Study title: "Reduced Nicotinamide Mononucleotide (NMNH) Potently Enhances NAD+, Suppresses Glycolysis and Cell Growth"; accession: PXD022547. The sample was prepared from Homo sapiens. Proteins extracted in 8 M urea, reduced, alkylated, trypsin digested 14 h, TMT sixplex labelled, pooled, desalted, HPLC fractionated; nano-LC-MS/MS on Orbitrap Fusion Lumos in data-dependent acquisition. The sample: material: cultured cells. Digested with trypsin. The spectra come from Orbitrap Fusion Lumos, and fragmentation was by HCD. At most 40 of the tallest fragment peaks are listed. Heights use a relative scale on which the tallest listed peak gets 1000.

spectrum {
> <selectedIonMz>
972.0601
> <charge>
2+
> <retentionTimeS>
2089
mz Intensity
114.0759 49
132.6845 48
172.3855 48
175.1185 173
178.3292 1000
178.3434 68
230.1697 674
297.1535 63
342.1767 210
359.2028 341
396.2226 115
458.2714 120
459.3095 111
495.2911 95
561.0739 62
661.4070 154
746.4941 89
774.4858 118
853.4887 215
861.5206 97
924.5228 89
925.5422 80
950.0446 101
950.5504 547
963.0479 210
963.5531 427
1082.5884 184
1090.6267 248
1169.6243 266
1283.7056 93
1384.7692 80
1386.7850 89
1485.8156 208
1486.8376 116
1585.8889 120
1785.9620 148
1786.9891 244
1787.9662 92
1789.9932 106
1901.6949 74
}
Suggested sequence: (tmt)-KTTTLSGTAPAAGVVPSR 0.80; K(tmt)TTTLSGTAPAAGVVPSR 0.20
Same sequence; the site is what is uncertain.
Protein's organism: Homo sapiens | Measured neutral mass: 1942.106 Da
Fragment ions for the first candidate:
mz,ion
230.1697,intact tag
963.5531,p-H2O++ 13C
359.2028,y(3)+
1169.6243,y(13)+
1090.6267,b(9)+
853.4887,y(9)+
963.0479,p-H2O++
342.1767,y(3)-NH3+
1082.5884,y(12)+
175.1185,y(1)+
661.4070,b(4)+
458.2714,y(4)+
774.4858,b(5)+
396.2226,int. PAAGV
459.3095,b(2)+
861.5206,b(6)+
495.2911,int. PAAGVV
924.5228,y(10)+
746.4941,a(5)+
1386.7850,b(13)+
297.1535,int. PAAG